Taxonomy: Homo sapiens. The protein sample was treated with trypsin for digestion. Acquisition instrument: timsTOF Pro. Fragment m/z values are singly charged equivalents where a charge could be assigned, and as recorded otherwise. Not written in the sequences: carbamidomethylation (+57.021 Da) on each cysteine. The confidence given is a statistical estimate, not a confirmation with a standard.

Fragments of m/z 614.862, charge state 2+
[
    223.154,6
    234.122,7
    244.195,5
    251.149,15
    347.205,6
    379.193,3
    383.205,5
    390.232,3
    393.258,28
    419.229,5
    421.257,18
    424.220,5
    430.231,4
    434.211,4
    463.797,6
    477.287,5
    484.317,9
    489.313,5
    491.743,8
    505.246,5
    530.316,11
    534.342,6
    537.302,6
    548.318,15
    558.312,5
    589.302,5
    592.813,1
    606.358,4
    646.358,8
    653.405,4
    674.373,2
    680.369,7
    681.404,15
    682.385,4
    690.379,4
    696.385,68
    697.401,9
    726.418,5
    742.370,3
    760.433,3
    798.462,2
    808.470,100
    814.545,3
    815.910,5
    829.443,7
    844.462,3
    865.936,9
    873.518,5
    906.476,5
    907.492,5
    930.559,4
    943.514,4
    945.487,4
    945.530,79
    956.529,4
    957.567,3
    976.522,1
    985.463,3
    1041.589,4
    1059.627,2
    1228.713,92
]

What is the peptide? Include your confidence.
GLLHIFYIPR, probability 99%

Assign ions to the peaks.
393.258 a4
421.257 b4
424.220 int. IFY
534.342 b5
548.318 y4
606.358 precursor-NH3²⁺
681.404 b6
808.470 y6
844.462 b7
945.530 y7
957.567 b8
1041.589 y8-NH3
1228.713 precursor

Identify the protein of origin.
Lymphocyte antigen 96 (LY96, Q9Y6Y9), residues 59 to 68.

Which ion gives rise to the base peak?
m/z 808.470 represents y6, namely the last 6 residues (IFYIPR), charge 1+.